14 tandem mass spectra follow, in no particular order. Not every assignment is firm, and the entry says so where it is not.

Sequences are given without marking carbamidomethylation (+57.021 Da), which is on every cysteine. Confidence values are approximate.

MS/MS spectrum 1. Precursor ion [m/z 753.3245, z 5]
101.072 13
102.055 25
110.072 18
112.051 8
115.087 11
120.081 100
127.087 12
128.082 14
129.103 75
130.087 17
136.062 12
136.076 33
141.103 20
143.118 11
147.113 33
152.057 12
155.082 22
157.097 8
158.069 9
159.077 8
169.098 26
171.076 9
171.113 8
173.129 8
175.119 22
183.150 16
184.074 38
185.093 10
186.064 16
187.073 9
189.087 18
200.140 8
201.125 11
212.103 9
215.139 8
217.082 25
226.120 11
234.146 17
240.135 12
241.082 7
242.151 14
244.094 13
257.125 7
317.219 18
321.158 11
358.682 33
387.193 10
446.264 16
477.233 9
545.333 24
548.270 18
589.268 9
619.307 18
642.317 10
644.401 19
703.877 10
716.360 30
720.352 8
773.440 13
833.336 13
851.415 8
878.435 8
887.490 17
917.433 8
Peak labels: none
Suggested sequence: unidentified

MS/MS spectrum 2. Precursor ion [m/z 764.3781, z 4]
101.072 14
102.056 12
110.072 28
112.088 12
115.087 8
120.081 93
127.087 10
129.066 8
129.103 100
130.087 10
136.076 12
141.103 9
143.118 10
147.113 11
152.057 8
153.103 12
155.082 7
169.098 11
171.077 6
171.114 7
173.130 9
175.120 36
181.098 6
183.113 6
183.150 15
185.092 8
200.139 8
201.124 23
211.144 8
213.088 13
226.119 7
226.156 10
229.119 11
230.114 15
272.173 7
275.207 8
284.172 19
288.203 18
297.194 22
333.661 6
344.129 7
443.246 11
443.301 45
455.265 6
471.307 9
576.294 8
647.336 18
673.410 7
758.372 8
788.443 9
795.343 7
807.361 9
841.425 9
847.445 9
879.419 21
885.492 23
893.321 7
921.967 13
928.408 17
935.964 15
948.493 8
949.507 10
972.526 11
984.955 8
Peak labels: none
Suggested sequence: unidentified

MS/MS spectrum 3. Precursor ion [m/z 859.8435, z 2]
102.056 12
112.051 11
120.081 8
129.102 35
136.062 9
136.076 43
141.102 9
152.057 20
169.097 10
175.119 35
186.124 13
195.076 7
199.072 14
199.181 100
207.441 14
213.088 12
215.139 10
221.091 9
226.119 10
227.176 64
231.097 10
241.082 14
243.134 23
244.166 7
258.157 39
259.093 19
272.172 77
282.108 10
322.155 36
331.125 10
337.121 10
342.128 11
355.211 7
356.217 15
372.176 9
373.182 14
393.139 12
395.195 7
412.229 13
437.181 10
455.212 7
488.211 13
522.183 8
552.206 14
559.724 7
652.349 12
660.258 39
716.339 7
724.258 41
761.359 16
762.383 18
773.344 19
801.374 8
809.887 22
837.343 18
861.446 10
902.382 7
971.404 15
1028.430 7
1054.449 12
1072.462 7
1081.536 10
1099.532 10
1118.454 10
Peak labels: y1 +R = 175.12, y2 +M(+15.99) = 322.16, y3 +D = 437.18, y4 +D = 552.21, y6 +GD = 724.26, y7 +L = 837.34, b2 +LL = 227.18, b3 +E = 356.22, y2-CH4SO = 258.16, y3-CH4SO = 373.18, y4-CH4SO = 488.21, y6-CH4SO = 660.26, y7-CH4SO = 773.34, y8-CH4SO = 902.38, a2 = 199.18, internal LEE = 372.18, imm E = 102.06
Suggested sequence: LLEET(+79.97)SELGDDDM(+15.99)R (moderate, 65%); LLEETS(+79.97)ELGDDDM(+15.99)R (very low, 35%)
The site of the modification is ambiguous.

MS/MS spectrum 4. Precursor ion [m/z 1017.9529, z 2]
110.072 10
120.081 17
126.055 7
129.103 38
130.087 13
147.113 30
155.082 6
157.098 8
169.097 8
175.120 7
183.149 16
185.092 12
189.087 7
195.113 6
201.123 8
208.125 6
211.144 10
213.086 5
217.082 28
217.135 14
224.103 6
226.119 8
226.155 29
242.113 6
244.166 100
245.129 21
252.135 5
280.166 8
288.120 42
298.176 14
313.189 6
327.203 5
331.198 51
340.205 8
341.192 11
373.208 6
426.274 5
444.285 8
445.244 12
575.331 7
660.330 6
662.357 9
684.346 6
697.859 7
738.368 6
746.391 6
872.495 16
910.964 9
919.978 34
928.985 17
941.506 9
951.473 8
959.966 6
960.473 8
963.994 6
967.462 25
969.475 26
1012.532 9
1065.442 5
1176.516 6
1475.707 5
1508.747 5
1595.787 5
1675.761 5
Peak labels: y1 +K = 147.11, y2 +P = 244.17, y3 +S = 331.20, y4 +L = 444.29, y6 +SM = 662.36, y8 +PL = 872.50, b2 +SE = 217.08, b3 +A = 288.12, y1-H2O = 129.10, y1-NH3 = 130.09, y2-H2O = 226.16, y3-H2O = 313.19, y4-H2O = 426.27, y9-H3PO4 = 941.51, b10-H3PO4 = 1065.44, a2 = 189.09, internal PLS-H2O = 280.17, internal PLS = 298.18, internal LSML = 445.24
Suggested sequence: SEAIAS(+79.97)SRNS(+79.97)PLSMLSPK (low, 55%); SEAIASS(+79.97)RNS(+79.97)PLSMLSPK (very low, 35%); SEAIAS(+79.97)S(+79.97)RNSPLSMLSPK (very low, 5%)
The site of the modification is ambiguous.

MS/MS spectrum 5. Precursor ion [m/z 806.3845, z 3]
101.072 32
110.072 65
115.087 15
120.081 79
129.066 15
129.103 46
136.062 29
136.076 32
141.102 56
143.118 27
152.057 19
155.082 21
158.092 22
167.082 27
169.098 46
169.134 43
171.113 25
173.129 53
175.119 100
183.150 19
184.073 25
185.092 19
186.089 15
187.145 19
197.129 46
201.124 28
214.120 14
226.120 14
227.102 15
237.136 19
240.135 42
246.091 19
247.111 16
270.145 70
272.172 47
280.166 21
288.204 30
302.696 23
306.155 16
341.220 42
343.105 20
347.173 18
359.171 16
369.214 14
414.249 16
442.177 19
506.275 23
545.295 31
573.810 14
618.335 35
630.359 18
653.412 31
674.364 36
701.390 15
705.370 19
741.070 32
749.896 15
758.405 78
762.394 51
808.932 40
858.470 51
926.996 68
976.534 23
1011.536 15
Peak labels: y1 +R = 175.12, y2 +I = 288.20, y1-NH3 = 158.09, y4-H3PO4 = 414.25, y6-H3PO4 = 618.34, y7-H3PO4 = 705.37, y8-H3PO4 = 762.39, y16-H3PO4(2+) = 758.41, y17-H3PO4(2+) = 808.93, y18-H3PO4(2+) = 858.47, y19-H3PO4(2+) = 927.00, y20-H3PO4(2+) = 976.53, b3-H3PO4 = 270.15, b4-H3PO4 = 369.21, b5-H3PO4 = 506.28, imm H = 110.07, imm F = 120.08
Suggested sequence: S(+79.97)LSVHVTRPSVGSGIGSGFGS(+79.97)IR (low, 55%); SLS(+79.97)VHVTRPSVGSGIGSGFGS(+79.97)IR (low, 40%)
The site of the modification is ambiguous.

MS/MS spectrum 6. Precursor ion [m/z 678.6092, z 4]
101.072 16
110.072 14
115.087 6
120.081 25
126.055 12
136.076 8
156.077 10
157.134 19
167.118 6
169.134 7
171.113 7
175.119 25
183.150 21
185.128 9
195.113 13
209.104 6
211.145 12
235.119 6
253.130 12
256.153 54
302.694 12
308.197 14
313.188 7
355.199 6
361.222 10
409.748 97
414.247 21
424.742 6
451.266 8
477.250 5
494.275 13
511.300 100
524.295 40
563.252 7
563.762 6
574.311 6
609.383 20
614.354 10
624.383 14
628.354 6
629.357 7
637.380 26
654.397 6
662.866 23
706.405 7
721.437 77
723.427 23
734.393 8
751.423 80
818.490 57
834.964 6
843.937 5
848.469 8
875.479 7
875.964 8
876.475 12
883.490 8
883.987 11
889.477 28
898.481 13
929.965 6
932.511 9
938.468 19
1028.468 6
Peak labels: y1 +R = 175.12, y4 +PAA = 414.25, y5 +P = 511.30, y5(2+) = 256.15, y6 +L = 624.38, y7 +P = 721.44, y7(2+) = 361.22, y8 +P = 818.49, y8(2+) = 409.75, b6 = 524.30, b7 +I = 637.38, b8 +N = 751.42, b9 +P = 848.47, b9(2+) = 424.74, b13(2+) = 628.35, y5-NH3 = 494.28, y9-H2O(2+) = 451.27, y17-H3PO4(2+) = 834.96, y18-H3PO4(2+) = 883.49, b14-H3PO4(2+) = 662.87, b19-H3PO4(2+) = 898.48, b19-H2O(2+) = 938.47, a7 = 609.38, a8 = 723.43, internal PP-CO = 167.12, internal GI = 171.11, internal PL-CO = 183.15, internal PP = 195.11, internal PL = 211.15, internal PPL = 308.20, y18-H3PO4(2+) iso1 = 883.99
Suggested sequence: RGPVGGINPPPGRS(+79.97)PTTATPPLPPAAR (moderate, 75%); RGPVGGINPPPGRSPTTAT(+79.97)PPLPPAAR (very low, 15%)
The site of the modification is ambiguous.

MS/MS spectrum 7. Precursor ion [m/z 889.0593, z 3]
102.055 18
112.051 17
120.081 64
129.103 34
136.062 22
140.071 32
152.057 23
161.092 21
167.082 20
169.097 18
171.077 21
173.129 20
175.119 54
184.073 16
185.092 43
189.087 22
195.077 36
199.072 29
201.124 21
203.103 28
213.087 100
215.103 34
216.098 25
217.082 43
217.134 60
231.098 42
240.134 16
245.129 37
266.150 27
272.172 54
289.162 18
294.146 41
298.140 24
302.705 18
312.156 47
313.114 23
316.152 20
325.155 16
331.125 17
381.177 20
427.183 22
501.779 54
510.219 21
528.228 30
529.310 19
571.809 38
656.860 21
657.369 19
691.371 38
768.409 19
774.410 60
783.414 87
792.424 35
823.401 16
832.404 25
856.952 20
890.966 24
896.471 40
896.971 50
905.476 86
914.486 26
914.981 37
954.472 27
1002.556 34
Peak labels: y1 +R = 175.12, y2 +P = 272.17, y9 = 1002.56, y9(2+) = 501.78, b2 +ET = 231.10, y11-H3PO4(2+) = 571.81, y13-H3PO4(2+) = 656.86, y16-H3PO4(2+) = 792.42, y16-H2O(2+) = 832.40, y18-H3PO4(2+) = 914.49, y18-H2O(2+) = 954.47, b2-H2O = 213.09, b3-H2O = 312.16, b4-H2O = 427.18, b5-H3PO4 = 528.23, a1 = 102.06, a2 = 203.10, internal TVD-H2O = 298.14, internal TVD = 316.15, imm F = 120.08, y13-H3PO4(2+) iso1 = 657.37, y18-H3PO4(2+) iso1 = 914.98
Suggested sequence: ETVDT(+79.97)NPFPSSAVAS(+79.97)PTTAGRFPR (very low, 30%); ETVDTNPFPS(+79.97)SAVAS(+79.97)PTTAGRFPR (very low, 30%); ETVDTNPFPSS(+79.97)AVAS(+79.97)PTTAGRFPR (very low, 25%); another sequence or form (very low, 15%)
The site of the modification is ambiguous.

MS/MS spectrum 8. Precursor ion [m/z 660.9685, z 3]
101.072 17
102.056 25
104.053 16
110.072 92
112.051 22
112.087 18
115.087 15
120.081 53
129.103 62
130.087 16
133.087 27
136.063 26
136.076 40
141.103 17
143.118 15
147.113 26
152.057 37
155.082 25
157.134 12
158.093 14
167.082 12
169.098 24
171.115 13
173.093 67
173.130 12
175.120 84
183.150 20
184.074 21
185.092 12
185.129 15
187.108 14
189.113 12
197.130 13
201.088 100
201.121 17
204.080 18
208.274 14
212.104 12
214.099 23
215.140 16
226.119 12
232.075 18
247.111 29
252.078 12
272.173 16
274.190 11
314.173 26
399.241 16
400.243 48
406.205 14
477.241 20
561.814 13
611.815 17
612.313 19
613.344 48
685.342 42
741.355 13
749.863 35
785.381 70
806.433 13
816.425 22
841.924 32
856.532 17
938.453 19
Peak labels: y1 +R = 175.12, y4 +GSS = 406.21, y5 +A = 477.24, b2 +AE = 201.09, b3 +L = 314.17, y1-NH3 = 158.09, y10-H3PO4 = 938.45, y12-H3PO4(2+) = 611.82, y13-H3PO4(2+) = 685.34, y14-H3PO4(2+) = 749.86, y15-H3PO4(2+) = 785.38, y16-H3PO4(2+) = 841.92, a2 = 173.09, internal PA-CO = 141.10, internal LA-CO = 157.13, internal PA = 169.10, internal LA = 185.13, imm Q = 101.07, imm E = 102.06, imm H = 110.07, imm R-NH3 = 112.09, imm F = 120.08, y12-H3PO4(2+) iso1 = 612.31
Suggested sequence: AELAEFQRPASS(+79.97)HAGSSR (low, 60%); AELAEFQRPAS(+79.97)SHAGSSR (low, 40%)
The site of the modification is ambiguous.

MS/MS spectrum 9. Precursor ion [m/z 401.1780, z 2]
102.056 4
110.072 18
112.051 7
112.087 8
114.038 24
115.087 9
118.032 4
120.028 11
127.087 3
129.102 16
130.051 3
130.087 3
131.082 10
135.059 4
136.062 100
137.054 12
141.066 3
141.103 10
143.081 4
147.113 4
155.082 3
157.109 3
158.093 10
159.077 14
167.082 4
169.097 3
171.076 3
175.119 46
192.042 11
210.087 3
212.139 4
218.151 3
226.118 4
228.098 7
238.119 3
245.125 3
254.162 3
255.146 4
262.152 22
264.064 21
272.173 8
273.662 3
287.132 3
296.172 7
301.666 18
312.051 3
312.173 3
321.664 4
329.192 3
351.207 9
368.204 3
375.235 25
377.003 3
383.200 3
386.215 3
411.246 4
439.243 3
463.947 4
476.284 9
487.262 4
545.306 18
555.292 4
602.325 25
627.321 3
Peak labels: y1 +R = 175.12, y2 +S = 262.15, y3 +I = 375.24, y4 +T = 476.28, b2 +TG = 159.08, y1-H2O = 157.11, y1-NH3 = 158.09, y2-NH3 = 245.13, y5-H3PO4 = 545.31, y6-H3PO4 = 602.33, y6-H3PO4(2+) = 301.67, b2-H2O = 141.07, b3-H3PO4 = 228.10, a2 = 131.08, imm R-NH3 = 112.09
Suggested sequence: TGS(+79.97)TISR (very high, 99%)
Precursor error: -1.9 ppm

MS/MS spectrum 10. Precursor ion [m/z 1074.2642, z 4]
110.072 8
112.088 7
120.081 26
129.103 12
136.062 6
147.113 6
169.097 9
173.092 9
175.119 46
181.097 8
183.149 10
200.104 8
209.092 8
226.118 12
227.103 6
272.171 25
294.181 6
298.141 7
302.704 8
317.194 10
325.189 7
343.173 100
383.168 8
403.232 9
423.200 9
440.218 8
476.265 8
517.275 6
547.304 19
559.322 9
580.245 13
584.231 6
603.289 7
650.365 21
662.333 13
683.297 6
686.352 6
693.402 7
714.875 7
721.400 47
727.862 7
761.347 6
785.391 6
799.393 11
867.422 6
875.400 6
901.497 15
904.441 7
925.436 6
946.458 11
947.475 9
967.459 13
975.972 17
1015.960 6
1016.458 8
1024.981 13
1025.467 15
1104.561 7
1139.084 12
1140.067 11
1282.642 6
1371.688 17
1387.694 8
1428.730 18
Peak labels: none
Suggested sequence: unidentified

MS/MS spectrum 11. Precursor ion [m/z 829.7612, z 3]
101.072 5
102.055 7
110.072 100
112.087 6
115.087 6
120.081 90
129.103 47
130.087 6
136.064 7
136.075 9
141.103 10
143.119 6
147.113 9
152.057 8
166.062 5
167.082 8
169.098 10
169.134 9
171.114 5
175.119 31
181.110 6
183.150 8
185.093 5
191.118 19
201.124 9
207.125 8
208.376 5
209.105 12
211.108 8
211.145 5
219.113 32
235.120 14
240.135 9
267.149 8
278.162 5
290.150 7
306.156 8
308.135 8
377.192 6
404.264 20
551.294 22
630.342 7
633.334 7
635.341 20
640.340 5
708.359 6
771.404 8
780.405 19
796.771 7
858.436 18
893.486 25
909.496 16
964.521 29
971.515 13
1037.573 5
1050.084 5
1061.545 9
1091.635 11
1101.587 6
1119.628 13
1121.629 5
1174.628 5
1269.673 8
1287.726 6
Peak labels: none
Suggested sequence: none found

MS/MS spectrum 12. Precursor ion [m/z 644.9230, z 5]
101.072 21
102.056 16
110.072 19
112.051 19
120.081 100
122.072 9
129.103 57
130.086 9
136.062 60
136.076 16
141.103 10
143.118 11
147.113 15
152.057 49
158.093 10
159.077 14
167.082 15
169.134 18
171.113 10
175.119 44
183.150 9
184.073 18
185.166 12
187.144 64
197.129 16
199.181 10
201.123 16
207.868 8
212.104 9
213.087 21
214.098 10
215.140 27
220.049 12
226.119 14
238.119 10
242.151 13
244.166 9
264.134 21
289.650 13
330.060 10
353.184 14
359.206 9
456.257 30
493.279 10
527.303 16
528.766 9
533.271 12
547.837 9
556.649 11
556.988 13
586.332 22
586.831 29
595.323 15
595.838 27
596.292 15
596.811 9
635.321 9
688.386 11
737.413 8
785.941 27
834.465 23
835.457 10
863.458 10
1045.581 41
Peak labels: none
Suggested sequence: unidentified

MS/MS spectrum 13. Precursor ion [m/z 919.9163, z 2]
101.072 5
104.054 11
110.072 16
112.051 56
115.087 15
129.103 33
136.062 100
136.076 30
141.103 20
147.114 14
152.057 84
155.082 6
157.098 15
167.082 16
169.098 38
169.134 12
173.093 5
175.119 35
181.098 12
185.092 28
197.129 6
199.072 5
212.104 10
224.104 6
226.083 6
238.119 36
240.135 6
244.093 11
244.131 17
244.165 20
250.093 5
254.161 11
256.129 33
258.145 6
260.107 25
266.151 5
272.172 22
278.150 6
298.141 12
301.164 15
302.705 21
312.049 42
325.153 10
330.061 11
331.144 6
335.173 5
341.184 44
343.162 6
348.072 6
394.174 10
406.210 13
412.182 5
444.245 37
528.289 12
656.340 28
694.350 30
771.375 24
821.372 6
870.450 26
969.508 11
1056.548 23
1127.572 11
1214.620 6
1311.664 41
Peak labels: y1 +R = 175.12, y2-H3PO4 = 244.13, y3-H3PO4 = 301.16, y5-H3PO4 = 528.29, y7-H3PO4 = 771.38, y8-H3PO4 = 870.45, y9-H3PO4 = 969.51, y10-H3PO4 = 1056.55, y11-H3PO4 = 1127.57, y12-H3PO4 = 1214.62, y13-H3PO4 = 1311.66, y13-H3PO4(2+) = 656.34, b3-H2O = 244.09, b5-H2O = 412.18, internal SPA-H2O = 238.12, internal ASV-H2O = 240.14, internal SPA = 256.13, internal ASV = 258.15, internal PAP = 266.15, internal VNE-H2O = 325.15, internal VNE = 343.16
Suggested sequence: SSSPAPSASVVNENIGS(+79.97)R (very high, 99%)
Precursor error: -1.5 ppm

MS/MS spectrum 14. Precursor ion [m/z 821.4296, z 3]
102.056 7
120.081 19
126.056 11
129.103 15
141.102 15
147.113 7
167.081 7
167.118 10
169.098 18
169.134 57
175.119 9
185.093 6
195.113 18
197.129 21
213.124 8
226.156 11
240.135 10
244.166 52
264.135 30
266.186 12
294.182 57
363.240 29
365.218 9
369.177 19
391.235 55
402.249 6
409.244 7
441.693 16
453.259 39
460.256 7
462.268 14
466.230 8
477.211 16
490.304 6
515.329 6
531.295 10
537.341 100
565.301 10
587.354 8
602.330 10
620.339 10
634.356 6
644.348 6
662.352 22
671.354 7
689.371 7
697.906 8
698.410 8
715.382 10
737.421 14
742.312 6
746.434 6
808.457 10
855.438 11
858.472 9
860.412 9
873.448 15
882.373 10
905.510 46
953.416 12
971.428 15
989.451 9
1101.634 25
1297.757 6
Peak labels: y1 +K = 147.11, y2 +P = 244.17, y5 +PPV = 537.34, y7 +AE = 737.42, y8 +A = 808.46, y9 +P = 905.51, y9(2+) = 453.26, y11 +PV = 1101.63, y13 +PV = 1297.76, y14(2+) +P = 697.91, y15(2+) +P = 746.43, b2 +SP = 185.09, b4 +SP = 369.18, b5 +P = 466.23, b7 +PV = 662.35, b10 +AS(+79.97)A = 971.43, y1-H2O = 129.10, y2-H2O = 226.16, b2-H2O = 167.08, b7-H2O = 644.35, b8-H2O = 715.38, b9-H2O = 882.37, b10-H3PO4 = 873.45, b10-H2O = 953.42, a7 = 634.36, internal AP-CO = 141.10, internal PP-CO = 167.12, internal AP = 169.10, internal PV-CO = 169.13, internal PP = 195.11, internal PV = 197.13, internal PAA = 240.14, internal PPV = 294.18, internal PPVA = 365.22, internal PPPV = 391.24, internal PPPVA = 462.27, internal PPVPV = 490.30, internal PVPAAE = 565.30, internal PPPVPV = 587.35, imm E = 102.06, y14(2+) iso1 = 698.41
Suggested sequence: SPSPPPVAS(+79.97)APPPVPVPAAEPPVPK (low, 45%); S(+79.97)PSPPPVASAPPPVPVPAAEPPVPK (very low, 30%); SPS(+79.97)PPPVASAPPPVPVPAAEPPVPK (very low, 25%)
The site of the modification is ambiguous.

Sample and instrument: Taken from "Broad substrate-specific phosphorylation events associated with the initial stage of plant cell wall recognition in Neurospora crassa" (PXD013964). The sample was prepared from Neurospora crassa. Acquired on Q Exactive.